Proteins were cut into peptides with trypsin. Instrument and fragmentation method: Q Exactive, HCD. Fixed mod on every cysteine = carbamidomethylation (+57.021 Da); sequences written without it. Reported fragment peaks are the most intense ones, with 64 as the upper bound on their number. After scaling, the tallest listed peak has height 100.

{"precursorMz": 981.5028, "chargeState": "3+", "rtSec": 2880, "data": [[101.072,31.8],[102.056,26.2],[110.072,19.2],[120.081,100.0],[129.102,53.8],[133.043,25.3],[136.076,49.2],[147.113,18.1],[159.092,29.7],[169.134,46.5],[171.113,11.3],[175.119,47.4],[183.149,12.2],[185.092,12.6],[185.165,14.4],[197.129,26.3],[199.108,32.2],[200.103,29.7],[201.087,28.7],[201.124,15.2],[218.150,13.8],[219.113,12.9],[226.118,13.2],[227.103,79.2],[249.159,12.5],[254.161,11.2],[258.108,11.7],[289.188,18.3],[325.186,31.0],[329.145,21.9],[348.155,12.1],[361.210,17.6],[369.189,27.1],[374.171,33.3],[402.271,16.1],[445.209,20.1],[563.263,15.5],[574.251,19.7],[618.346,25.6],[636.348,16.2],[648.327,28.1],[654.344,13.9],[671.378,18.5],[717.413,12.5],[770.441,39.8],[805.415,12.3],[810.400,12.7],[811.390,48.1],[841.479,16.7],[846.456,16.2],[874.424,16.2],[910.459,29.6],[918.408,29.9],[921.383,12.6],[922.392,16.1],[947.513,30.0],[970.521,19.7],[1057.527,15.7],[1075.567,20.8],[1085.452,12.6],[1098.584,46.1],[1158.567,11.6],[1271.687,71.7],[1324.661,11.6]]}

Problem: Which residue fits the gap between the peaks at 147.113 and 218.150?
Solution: Difference 71.037, in line with alanine (A) (residue mass 71.037).

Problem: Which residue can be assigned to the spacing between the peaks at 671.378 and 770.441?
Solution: The gap amounts to 99.063; the matching residue is valine (V) at residue mass 99.068.

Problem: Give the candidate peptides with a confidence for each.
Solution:
- KTAEQLVAEQPEFAEPVQTEVSELAAK, probability 99%

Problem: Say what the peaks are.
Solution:
m/z 101.072: imm. Q
m/z 102.056: imm. E
m/z 120.081: imm. F
m/z 129.102: y1-H2O+
m/z 147.113: y1+
m/z 201.124: y2-NH3+
m/z 218.150: y2+
m/z 289.188: y3+
m/z 325.186: int. PVQ
m/z 329.145: int. AEQ
m/z 348.155: int. EFA
m/z 374.171: int. PEF
m/z 402.271: y4+
m/z 445.209: int. PEFA
m/z 574.251: int. PEFAE
m/z 618.346: y6+
m/z 636.348: y12++
m/z 654.344: b6-NH3+
m/z 671.378: b6+
m/z 717.413: y7+
m/z 770.441: b7+
m/z 841.479: b8+
m/z 846.456: y8+
m/z 947.513: y9+
m/z 970.521: b9+
m/z 1075.567: y10+
m/z 1098.584: b10+
m/z 1271.687: y12+
m/z 1324.661: b12+

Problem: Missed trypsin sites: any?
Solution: The missed-cleavage count is 1, with no cut after K1.